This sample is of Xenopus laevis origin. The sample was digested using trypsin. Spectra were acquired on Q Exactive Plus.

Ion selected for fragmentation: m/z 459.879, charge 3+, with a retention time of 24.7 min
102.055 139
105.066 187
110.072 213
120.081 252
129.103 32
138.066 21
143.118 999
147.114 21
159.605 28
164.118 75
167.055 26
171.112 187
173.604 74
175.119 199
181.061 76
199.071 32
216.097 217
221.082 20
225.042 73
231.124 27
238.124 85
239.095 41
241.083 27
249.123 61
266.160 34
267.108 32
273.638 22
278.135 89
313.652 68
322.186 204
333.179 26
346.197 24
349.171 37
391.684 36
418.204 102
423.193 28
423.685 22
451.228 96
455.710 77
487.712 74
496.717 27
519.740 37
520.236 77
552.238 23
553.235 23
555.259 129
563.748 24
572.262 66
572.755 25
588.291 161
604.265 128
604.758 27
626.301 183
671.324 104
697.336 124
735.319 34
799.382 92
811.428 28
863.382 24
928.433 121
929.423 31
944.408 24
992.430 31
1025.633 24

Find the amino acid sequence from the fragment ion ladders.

Given a precursor m/z of 459.879 and a charge of 3+, the neutral mass equals 1376.615 Da.

y series, reading in from the C-terminus, initial value water plus a proton (19.018):
y1 175.119: +156.101 = R
y2 322.186: +147.067 = F
y3 451.228: +129.042 = E
y4 588.291: +137.063 = H
y5 735.319: +147.028 = M(+15.99)
y6 863.382: +128.063 = Q
y7 992.430: +129.048 = E
Final y -> MH+: 385.19 = an unread stretch

These singly charged ions give only part of the sequence: <gap 385.19>EQM(ox)HEFR.

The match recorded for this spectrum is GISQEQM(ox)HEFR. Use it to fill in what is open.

- GISQ: calculated 385.196, observed 385.19
Whole peptide: calculated 1376.614 Da, measured 1376.615.

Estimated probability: 99%
Identified fragments: 102.055 imm(E), 110.072 imm(H), 120.081 imm(F), 143.118 a2, 171.112 b2, 175.119 y1, 216.097 int SQ, 267.108 int HE, 322.186 y2, 423.193 y6-H2O²⁺, 423.685 y6-NH3²⁺, 451.228 y3, 487.712 y7-H2O²⁺, 496.717 y7²⁺, 552.238 y8-NH3²⁺, 572.262 y9-CH4SO²⁺, 588.291 y4, 604.265 y9²⁺, 671.324 y5-CH4SO, 735.319 y5, 799.382 y6-CH4SO, 863.382 y6, 928.433 y7-CH4SO, 992.430 y7